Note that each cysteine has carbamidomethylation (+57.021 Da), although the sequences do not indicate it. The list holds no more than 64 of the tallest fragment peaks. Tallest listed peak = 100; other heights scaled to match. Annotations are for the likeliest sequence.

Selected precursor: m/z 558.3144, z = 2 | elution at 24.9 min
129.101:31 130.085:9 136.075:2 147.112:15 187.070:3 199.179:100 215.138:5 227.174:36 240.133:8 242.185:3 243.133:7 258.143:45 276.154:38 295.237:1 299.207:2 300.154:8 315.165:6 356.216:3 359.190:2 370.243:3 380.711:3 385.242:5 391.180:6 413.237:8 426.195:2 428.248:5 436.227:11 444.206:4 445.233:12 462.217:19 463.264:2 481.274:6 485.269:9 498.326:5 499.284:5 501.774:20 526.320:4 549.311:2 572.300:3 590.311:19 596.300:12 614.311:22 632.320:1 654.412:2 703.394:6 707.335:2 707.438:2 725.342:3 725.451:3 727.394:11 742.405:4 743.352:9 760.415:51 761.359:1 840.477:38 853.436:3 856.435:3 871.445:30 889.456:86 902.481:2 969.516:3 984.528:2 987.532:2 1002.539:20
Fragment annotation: {"199.179": "a2", "889.456": "y8", "760.415": "y7", "258.143": "y2-H2O", "276.154": "y2", "840.477": "b8", "227.174": "b2", "129.101": "y1-H2O", "871.445": "y8-H2O", "501.774": "y9++", "1002.539": "y9", "590.311": "y5", "462.217": "y4", "147.112": "y1", "445.233": "y8++", "436.227": "y8-H2O++", "130.085": "y1-NH3", "300.154": "internal LEG", "413.237": "b4", "243.133": "internal LE", "703.394": "y6", "315.165": "internal KAD", "391.180": "y3", "498.326": "a5", "385.242": "a4", "215.138": "internal LE-CO", "428.248": "internal EGLK", "742.405": "y7-H2O", "444.206": "y4-H2O", "526.320": "b5", "380.711": "y7++", "969.516": "b9", "187.070": "internal EG", "572.300": "y5-H2O", "242.185": "internal LK", "725.451": "b7", "370.243": "internal GLKA", "356.216": "b3", "654.412": "b6", "984.528": "y9-H2O", "707.438": "b7-H2O", "299.207": "internal GLK", "549.311": "p-H2O++"}
Candidate peptides:
1. LLEGLKADEK, 99%
Modified residues: none; Chemical formula: C49H86N12O17; Precursor mass error: -8.2 ppm; Bond coverage: 9 of 9; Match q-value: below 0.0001; Organism: Flavobacterium johnsoniae

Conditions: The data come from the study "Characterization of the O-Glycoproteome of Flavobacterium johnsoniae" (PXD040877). The material is from Flavobacterium johnsoniae UW101. Sample conditions: strain: UW101; material: soluble fraction; extract: SDS-PAGE gel bands, trypsin digest. Enzymatic digestion was performed using trypsin. MS instrument: Orbitrap Fusion Lumos.